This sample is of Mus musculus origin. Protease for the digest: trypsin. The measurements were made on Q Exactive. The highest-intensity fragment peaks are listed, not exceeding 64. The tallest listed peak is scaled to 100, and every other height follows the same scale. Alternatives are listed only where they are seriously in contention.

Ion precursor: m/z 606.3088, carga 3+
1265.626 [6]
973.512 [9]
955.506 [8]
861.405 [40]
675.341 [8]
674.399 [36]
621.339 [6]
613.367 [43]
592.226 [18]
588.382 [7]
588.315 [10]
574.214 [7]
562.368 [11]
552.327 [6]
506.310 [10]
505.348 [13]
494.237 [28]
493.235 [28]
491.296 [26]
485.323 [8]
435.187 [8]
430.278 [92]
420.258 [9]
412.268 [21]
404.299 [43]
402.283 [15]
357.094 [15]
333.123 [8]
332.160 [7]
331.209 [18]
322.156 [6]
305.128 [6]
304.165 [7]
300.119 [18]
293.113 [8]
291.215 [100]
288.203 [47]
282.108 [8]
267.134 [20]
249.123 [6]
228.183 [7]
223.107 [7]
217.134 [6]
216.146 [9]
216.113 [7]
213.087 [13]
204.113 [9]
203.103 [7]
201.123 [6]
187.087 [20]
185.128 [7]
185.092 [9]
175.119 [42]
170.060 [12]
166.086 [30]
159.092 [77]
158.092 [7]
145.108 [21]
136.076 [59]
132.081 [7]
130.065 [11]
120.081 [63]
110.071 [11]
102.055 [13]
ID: [+144.1021]-VSVPFPDSYEIATTF [high]
PTMs: an iTRAQ 4-plex tag on the N-terminus; Protein match: Adipocyte-related X-chromosome expressed sequence 1 (Arxes1, C0HK79); Position in protein: 166-180; Taxon: Mus musculus; Observed mass: 1815.905 Da
Annotation: {"b3+": 430.278, "imm F": 120.081, "imm Y": 136.076, "b5+": 674.399, "y1+": 166.086, "b3-H2O+": 412.268, "intact tag": 145.108, "y2+": 267.134, "b2+": 331.209, "PDSYE internal": 592.226, "PDS internal": 300.119, "a3+": 402.283, "imm E": 102.055, "b8+": 973.512, "PDS-H2O internal": 282.108, "b8-H2O+": 955.506, "y2-H2O+": 249.123, "b10+": 1265.626}